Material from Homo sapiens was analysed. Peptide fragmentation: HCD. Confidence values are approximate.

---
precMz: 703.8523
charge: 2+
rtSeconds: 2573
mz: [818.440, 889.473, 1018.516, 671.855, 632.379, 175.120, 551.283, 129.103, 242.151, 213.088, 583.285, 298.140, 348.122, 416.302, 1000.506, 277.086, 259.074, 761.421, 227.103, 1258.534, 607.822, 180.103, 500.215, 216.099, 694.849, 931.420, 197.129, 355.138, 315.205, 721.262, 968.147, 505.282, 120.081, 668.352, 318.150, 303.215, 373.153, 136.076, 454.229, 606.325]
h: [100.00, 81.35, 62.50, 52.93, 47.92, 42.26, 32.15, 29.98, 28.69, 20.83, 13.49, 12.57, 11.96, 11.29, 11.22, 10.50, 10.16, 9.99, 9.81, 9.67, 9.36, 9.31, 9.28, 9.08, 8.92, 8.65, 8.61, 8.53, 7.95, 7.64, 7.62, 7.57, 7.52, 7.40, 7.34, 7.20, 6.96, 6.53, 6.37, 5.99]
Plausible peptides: {"AGLM(ox)EAGESELKR": "confident"}
Modified residues: oxidation on M4
Formula: C57H99N17O22S
Protein: T-cell surface glycoprotein CD1e, membrane-associated (CD1E, P15812)
Protein's organism: Homo sapiens
Residues the ladder does not order: A1-L3, S9-E10
Labelled peaks: y1 (175.120), y2 (303.215), y3 (416.302), y5 (632.379), y6 (761.421), y7 (818.440), y8 (889.473), y9 (1018.516), y10^2 (583.285), b3 (242.151), y9-H2O (1000.506), y10-CH4SO^2 (551.283), b5-CH4SO (454.229), b5-H2O (500.215), parent-CH4SO^2 (671.855), parent-H2O^2 (694.849), internal M(ox)E-H2O (259.074), internal M(ox)E (277.086), internal GLM(ox) (318.150), internal M(ox)EA (348.122)